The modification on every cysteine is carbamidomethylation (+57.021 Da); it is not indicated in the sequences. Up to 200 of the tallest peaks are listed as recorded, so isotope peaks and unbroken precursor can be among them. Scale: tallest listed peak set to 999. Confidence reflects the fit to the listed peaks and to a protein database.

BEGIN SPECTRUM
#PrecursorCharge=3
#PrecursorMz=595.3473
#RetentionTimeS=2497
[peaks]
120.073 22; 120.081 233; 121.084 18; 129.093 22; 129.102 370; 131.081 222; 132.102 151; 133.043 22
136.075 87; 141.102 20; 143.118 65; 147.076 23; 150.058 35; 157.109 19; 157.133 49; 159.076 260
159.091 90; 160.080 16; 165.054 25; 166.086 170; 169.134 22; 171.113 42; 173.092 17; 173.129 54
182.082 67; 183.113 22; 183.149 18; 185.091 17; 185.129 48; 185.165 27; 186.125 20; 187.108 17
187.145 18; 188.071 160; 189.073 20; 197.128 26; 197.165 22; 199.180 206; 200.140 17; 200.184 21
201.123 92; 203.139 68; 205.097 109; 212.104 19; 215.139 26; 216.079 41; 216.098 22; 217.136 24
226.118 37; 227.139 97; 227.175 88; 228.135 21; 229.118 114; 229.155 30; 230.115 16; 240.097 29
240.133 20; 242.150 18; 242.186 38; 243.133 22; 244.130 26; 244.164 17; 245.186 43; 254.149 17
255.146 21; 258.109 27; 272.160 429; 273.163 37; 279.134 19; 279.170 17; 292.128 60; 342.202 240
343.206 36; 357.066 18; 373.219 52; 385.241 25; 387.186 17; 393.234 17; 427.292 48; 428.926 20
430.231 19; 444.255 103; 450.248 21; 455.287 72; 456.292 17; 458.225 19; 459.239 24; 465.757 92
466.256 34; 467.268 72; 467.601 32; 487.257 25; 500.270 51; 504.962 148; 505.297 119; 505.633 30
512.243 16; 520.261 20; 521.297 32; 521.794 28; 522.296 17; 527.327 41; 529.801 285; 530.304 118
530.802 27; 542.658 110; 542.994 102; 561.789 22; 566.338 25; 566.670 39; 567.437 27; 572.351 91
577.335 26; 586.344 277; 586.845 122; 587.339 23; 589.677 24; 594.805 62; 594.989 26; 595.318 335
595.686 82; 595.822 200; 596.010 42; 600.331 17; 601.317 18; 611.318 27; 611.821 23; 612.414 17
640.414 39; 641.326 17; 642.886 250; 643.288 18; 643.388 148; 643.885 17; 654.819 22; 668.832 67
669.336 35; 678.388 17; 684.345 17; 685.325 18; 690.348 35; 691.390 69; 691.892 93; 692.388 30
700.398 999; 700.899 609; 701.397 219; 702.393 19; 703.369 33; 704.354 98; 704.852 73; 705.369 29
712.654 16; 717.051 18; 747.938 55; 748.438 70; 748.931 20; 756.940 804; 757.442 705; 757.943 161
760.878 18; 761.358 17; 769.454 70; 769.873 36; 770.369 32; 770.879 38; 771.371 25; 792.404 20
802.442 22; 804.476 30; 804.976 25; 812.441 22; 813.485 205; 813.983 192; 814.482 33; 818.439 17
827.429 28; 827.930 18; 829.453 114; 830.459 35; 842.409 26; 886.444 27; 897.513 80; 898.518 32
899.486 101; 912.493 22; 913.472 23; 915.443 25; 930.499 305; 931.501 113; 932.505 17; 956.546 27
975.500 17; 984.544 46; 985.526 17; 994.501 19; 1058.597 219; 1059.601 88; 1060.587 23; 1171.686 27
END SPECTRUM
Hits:
1) SAIIDLIKTQEKATPR, high
PTMs: none
Molecular formula: C78H138N22O25
Intensity explained: 64%
Bond coverage: 13 of 15
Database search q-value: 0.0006
Protein match: ATP-dependent DNA/RNA helicase DHX36 (DHX36, Q9H2U1)
Location: 981-996
Taxon: Homo sapiens
Cleavage: one end was not made by the enzyme
Annotation: 700.398 y12++, 756.940 b14++, 757.442 b14++ isotope, 700.899 y12++ isotope, 272.160 b3, 930.499 y8, 529.801 y9++, 586.344 y10++, 159.076 b2, 642.886 y11++, 342.202 internal-IID, 131.081 a2, 1058.597 y9, 701.397 y12++ 2nd isotope, 199.180 internal-II-CO, 813.485 y14++, 813.983 y14++ isotope, 757.943 b14++ 2nd isotope, 504.962 y13+++, 643.388 y11++ isotope, 586.845 y10++ isotope, 505.297 y13+++ isotope, 530.304 y9++ isotope, 229.118 internal-ID, 829.453 y7, 931.501 y8 isotope, 542.658 y14+++, 444.255 y4, 542.994 y14+++ isotope, 691.892 y12-NH3++, 201.123 internal-ID-CO, 465.757 y8++, 572.351 y5, 1059.601 y9 isotope, 227.175 internal-II, 455.287 internal-IIDL, 748.438 b14-H2O++ isotope, 691.390 y12-H2O++, 747.938 b14-H2O++, 373.219 y3, 500.270 b5, 157.133 internal-AI-CO, 185.129 internal-AI, 566.670 y15+++ isotope, 242.186 internal-IK, 273.163 b3 isotope, 343.206 internal-IID isotope, 830.459 y7 isotope, 466.256 y8++ isotope, 814.482 y14++ 2nd isotope, 804.476 y14-H2O++, 692.388 y12-NH3++ isotope, 505.633 y13+++ 2nd isotope, 240.097 internal-QE-H2O, 1171.686 y10, 258.109 internal-QE, 530.802 y9++ 2nd isotope, 577.335 y10-H2O++, 804.976 y14-H2O++ isotope, 566.338 y15+++, 385.241 b4, 589.677 parent-NH3+++, 913.472 y8-NH3, 912.493 y8-H2O, 255.146 y2-NH3, 200.184 internal-II-CO isotope, 157.109 y1-H2O, 430.231 internal-EKAT, 212.104 internal-TQ-H2O, 173.092 internal-AT, 244.164 a3, 932.505 y8 2nd isotope, 254.149 b3-H2O, 456.292 internal-IIDL isotope, 200.140 internal-KA, 643.885 y11++ 2nd isotope, 160.080 b2 isotope, 230.115 internal-TQ

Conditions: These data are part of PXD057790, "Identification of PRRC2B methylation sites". Organism of origin: Homo sapiens. The sample: strain: HEK 293T; extract: chymotrypsin digest. Digestion enzyme: chymotrypsin. Spectra from Q Exactive, fragmentation method HCD.